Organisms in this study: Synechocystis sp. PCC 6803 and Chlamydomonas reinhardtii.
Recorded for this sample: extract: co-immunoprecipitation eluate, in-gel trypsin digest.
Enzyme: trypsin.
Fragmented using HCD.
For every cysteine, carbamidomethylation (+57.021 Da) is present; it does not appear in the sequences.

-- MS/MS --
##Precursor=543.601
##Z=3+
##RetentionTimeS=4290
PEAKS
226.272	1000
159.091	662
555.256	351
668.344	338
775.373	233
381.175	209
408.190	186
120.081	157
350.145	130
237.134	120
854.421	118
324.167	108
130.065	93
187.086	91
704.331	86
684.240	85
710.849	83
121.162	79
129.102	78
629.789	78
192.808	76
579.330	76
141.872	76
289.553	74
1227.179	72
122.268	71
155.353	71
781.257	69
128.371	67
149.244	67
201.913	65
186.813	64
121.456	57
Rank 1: VHSPPADAWLFCTK (confidence 99%)
PTMs: only the fixed ones; Chemical formula: C75H109N19O20S; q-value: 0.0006; Protein: Methionine aminopeptidase (CHLRE_06g279750v5, A8J1Z0); Residues: 54-67; Order taken from the database: V1-H2, P4-D7, C12-K14
Annotated peaks:
ion	m/z
immonium F	120.081
y1-H2O	129.102
immonium W	159.091
b2	237.134
b3	324.167
int. PPAD	381.175
y3	408.190
y4	555.256
y5	668.344
b7	704.331
b8	775.373
y6	854.421